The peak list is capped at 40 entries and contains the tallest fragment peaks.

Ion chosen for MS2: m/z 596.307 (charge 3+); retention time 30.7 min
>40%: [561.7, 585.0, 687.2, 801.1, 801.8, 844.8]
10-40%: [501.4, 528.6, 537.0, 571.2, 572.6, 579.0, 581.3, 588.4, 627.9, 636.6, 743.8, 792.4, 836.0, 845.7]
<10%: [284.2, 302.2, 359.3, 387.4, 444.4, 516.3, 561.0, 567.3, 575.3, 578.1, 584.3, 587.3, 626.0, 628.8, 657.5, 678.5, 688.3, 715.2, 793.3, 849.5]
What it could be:
- VSDLTQAANK[+57.0215]NNDALR (65%)
- VSDLTQAANKNND[+57.0215]ALR (5%)
- other (30%)
Observed mass: 1785.899 Da
Labelled peaks (best match):
359.3: y3+
588.4: y5+
444.4: y7++
501.4: y8++
537.0: y9++
572.6: y10++
636.6: y11++
687.2: y12++
743.8: y13++
801.1: y14++
844.8: y15++
302.2: b3+
516.3: b5+
657.5: b12++
571.2: y5-NH3+
284.2: b3-H2O+
715.2: b13++ or b7+

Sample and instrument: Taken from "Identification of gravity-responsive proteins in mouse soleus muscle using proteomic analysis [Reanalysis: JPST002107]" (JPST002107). Material from Mus musculus was analysed. Digestion protease: trypsin. Fragment spectra were generated by CID and measured on LTQ Orbitrap Elite. Fragment m/z values are accurate only to about 0.5.